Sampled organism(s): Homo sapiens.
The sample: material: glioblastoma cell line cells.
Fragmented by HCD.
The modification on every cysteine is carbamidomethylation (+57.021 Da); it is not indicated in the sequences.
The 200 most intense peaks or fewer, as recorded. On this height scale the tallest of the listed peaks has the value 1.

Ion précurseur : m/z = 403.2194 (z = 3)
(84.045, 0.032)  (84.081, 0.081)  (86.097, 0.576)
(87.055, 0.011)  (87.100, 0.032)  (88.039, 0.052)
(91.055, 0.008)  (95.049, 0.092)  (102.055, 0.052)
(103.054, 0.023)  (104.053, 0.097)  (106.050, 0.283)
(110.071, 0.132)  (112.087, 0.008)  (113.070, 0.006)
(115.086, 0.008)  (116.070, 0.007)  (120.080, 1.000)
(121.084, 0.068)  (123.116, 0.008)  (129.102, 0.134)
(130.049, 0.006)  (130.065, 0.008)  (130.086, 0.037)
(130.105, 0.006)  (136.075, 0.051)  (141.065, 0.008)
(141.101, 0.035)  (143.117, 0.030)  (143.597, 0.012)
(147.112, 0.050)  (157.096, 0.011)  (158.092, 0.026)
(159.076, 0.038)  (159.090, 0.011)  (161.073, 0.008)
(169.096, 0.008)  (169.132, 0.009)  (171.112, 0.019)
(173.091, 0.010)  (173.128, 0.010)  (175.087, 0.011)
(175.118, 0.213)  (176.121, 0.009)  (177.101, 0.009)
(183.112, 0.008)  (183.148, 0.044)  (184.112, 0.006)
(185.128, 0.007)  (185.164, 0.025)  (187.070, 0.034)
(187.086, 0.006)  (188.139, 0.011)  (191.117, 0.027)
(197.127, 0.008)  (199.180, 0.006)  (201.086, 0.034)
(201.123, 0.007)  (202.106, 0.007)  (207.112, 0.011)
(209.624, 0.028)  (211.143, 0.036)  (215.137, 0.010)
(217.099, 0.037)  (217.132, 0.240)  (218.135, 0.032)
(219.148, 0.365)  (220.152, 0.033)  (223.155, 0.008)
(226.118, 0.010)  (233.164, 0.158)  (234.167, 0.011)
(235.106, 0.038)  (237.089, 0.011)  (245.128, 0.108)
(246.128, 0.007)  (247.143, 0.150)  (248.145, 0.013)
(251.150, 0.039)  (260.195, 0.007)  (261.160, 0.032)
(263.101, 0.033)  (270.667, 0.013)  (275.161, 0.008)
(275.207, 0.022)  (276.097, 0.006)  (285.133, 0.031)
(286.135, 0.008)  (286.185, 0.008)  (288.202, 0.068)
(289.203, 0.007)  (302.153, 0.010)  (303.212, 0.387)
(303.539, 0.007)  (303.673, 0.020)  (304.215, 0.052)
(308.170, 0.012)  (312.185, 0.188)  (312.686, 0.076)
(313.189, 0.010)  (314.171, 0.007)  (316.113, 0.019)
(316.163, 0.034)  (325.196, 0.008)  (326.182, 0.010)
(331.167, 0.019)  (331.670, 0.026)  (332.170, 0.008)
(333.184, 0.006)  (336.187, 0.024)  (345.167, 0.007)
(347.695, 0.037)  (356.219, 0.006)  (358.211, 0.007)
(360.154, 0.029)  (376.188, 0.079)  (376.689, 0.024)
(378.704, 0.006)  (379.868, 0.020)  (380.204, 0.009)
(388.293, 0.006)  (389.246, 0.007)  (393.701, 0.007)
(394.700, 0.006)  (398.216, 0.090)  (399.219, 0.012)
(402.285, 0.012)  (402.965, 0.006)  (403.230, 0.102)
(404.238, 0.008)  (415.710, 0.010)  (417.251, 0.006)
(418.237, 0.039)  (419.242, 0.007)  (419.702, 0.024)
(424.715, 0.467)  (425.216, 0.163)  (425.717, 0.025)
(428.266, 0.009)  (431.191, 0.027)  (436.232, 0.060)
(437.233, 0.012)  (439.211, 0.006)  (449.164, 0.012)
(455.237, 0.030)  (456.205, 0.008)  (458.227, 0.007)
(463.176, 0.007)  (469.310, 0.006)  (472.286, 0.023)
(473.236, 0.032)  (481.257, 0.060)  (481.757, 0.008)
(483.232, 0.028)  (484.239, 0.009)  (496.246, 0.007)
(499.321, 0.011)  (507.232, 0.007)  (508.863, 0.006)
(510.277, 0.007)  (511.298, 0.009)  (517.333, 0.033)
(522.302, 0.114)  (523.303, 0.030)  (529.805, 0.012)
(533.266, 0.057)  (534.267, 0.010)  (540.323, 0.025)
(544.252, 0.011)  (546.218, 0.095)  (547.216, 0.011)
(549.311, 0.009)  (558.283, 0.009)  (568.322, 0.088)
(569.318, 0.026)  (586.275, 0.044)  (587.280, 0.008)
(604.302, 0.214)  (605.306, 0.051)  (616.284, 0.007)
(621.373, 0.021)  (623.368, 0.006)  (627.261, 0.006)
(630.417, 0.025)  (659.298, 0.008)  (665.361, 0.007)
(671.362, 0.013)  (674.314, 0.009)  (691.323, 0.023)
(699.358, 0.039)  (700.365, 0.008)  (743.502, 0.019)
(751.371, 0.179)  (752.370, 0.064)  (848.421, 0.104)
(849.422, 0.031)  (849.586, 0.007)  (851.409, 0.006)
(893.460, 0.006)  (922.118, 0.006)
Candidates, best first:
  VFLPFADDKR - 0.99
Theoretical neutral mass: 1206.6397 Da | Error: -2.8 ppm | Intensity explained: 62% | Bonds covered: 8 of 9 | Source protein: X-ray repair cross-complementing protein 6 (XRCC6, P12956) | Precursor neutral mass: 1206.636 Da
Ions assigned:
* 120.080 = immonium F
* 86.097 = immonium L/I
* 424.715 = y7^2
* 303.212 = y2
* 219.148 = a2
* 217.132 = internal PF-28
* 604.302 = y5
* 175.118 = y1
* 751.371 = y6
* 425.216 = y7^2 isotope
* 233.164 = internal FL-28
* 247.143 = b2
* 245.128 = internal PF
* 848.421 = y7
* 546.218 = internal PFADD
* 84.081 = immonium K-17
* 376.188 = y6^2
* 121.084 = immonium F isotope
* 752.370 = y6 isotope
* 481.257 = y8^2
* 533.266 = y4
* 88.039 = immonium D
* 304.215 = y2 isotope
* 605.306 = y5 isotope
* 183.148 = internal LP-28
* 418.237 = y3
* 159.076 = internal AD-28
* 211.143 = internal LP
* 316.163 = internal PFA
* 187.070 = internal AD
* 220.152 = a2 isotope
* 87.100 = immonium L/I isotope
* 218.135 = internal PF-28 isotope
* 261.160 = internal FL
* 849.422 = y7 isotope
* 209.624 = y3^2
* 431.191 = internal PFAD
* 158.092 = y1-17
* 425.717 = y7^2 2nd isotope
* 376.689 = y6^2 isotope
* 248.145 = b2 isotope
* 143.597 = y2-17^2
* 449.164 = internal FADD
* 547.216 = internal PFADD isotope
* 234.167 = internal FL-28 isotope
* 415.710 = y7-18^2
* 534.267 = y4 isotope
* 176.121 = y1 isotope
* 674.314 = internal PFADDK
* 112.087 = immonium R-17
* 481.757 = y8^2 isotope
* 286.185 = y2-17
* 358.211 = internal FLP
* 419.242 = y3 isotope